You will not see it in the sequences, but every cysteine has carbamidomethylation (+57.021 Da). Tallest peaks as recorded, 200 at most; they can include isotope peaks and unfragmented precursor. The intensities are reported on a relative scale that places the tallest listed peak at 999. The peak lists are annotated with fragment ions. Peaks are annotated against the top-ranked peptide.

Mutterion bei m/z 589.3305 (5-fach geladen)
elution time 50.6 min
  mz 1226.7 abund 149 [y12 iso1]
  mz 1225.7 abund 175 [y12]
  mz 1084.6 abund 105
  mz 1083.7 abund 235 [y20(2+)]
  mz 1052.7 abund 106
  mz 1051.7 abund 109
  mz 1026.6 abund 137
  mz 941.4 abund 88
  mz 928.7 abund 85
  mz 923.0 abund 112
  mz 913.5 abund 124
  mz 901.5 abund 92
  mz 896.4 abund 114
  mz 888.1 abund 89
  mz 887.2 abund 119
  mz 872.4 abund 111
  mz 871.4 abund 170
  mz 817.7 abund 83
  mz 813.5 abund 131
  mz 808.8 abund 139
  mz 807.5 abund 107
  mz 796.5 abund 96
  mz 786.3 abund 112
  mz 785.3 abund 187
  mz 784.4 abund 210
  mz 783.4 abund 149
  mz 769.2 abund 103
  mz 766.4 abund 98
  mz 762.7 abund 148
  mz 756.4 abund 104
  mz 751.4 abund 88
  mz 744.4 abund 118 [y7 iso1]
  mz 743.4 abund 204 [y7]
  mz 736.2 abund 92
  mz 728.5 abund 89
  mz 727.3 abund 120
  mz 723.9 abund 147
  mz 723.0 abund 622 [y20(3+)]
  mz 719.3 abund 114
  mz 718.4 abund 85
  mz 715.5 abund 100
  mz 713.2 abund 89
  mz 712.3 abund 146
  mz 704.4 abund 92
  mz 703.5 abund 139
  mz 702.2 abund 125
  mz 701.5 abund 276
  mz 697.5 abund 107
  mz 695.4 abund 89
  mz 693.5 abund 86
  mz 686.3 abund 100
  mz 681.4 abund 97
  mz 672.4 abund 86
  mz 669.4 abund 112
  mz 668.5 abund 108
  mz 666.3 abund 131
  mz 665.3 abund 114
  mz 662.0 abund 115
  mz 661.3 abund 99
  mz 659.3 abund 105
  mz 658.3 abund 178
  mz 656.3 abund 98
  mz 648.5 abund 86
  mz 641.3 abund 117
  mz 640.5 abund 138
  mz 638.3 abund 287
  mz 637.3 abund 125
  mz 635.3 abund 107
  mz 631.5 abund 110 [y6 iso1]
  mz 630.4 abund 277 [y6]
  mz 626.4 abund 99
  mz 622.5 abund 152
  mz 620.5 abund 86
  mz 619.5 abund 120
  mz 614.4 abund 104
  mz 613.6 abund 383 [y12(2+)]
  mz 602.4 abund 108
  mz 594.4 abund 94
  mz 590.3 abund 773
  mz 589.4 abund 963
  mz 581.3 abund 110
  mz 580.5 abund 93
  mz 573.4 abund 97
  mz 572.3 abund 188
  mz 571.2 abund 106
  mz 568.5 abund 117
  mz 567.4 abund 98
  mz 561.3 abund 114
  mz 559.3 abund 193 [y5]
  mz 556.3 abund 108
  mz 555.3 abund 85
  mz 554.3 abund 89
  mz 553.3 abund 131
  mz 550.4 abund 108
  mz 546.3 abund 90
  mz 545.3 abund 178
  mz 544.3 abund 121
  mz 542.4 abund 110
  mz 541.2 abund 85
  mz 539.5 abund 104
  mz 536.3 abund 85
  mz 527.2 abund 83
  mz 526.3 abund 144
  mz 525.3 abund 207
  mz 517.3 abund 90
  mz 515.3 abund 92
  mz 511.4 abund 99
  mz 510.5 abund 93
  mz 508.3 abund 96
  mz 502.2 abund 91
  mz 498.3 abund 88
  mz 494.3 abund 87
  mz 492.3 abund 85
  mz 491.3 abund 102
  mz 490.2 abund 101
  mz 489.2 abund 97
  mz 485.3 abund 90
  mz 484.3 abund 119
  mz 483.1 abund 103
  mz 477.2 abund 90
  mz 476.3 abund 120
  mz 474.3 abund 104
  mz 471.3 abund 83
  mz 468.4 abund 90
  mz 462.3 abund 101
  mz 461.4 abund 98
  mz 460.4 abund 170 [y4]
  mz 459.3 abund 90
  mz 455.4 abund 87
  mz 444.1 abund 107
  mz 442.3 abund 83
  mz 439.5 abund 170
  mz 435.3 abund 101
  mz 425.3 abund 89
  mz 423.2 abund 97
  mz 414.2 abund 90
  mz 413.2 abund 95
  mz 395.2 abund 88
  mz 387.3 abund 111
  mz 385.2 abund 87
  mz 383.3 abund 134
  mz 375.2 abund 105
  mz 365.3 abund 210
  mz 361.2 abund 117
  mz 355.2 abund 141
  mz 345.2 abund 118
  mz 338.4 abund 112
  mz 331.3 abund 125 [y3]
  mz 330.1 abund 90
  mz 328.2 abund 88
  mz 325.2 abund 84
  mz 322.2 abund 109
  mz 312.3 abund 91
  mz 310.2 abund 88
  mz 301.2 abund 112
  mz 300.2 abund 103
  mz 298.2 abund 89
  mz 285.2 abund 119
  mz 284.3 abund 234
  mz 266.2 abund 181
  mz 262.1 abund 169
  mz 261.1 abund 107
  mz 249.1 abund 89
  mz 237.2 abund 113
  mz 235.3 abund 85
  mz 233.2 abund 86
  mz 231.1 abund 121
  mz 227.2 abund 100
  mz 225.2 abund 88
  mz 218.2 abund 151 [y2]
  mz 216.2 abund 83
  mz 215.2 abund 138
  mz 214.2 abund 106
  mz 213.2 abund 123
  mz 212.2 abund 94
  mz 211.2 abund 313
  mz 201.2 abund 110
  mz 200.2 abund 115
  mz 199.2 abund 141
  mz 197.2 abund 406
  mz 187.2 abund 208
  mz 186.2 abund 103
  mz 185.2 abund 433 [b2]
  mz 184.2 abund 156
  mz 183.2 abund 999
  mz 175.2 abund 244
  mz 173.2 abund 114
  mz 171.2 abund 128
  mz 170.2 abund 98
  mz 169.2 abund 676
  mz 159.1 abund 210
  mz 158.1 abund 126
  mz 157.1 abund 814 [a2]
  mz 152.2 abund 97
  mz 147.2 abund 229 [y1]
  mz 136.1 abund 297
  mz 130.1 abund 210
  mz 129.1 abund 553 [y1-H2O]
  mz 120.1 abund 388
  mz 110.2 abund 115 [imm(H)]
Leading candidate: ALPLPVSVPSHCALM(ox)KPAADKLAVELAK (prob. 99%)
PTMs: oxidation on M15
Theoretical neutral mass: 2941.6133 Da
Mass error: +1.0 ppm
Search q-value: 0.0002
Organism: Escherichia coli
Residues the ladder does not order: A1-L2, P3-V8, P9-K16, P17-K21

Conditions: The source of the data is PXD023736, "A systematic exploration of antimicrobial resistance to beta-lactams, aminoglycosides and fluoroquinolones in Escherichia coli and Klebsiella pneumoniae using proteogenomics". This sample is of Escherichia coli origin. Recorded for this sample: material: cell pellet; medium: Mueller-Hinton II broth; time: overnight culture. The enzyme used for digestion was trypsin. For these measurements the instrument was Orbitrap Fusion Lumos and fragmentation was done by HCD. Fragments were measured at unit resolution, so match them within 0.5 m/z.